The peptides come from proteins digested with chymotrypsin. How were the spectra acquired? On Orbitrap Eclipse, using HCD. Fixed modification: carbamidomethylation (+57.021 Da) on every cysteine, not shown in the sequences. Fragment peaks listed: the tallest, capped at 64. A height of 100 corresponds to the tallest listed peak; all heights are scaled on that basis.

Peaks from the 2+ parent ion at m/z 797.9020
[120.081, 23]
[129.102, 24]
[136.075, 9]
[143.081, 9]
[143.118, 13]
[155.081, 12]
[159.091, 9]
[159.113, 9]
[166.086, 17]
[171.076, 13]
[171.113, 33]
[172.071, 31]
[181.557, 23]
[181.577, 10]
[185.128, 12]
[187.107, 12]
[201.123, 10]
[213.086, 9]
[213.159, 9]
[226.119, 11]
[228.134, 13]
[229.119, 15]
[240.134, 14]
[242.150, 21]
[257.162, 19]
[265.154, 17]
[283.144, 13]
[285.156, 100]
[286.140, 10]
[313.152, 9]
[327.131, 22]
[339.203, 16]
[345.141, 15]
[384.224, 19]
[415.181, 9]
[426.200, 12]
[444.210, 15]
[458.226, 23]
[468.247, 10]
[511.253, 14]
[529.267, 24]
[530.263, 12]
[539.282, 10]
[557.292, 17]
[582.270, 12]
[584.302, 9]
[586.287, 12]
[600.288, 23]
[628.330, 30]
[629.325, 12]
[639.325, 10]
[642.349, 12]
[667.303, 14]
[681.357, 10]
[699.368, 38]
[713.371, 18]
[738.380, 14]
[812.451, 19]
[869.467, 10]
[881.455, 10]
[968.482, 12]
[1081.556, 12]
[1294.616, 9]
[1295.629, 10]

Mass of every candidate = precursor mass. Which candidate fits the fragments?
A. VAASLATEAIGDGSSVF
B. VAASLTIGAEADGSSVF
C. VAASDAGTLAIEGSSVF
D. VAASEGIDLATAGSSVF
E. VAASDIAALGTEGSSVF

(E)

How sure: very high
What each peak is: y1 (166.086), y2 (265.154), b2 (171.113), b3 (242.150), b5 (444.210), b6 (557.292), b7 (628.330), b8 (699.368), b9 (812.451), b10 (869.467), b5-H2O (426.200), b6-H2O (539.282), b8-H2O (681.357), b12-H2O (1081.556), a2 (143.118), internal AASD (345.141), imm. F (120.081)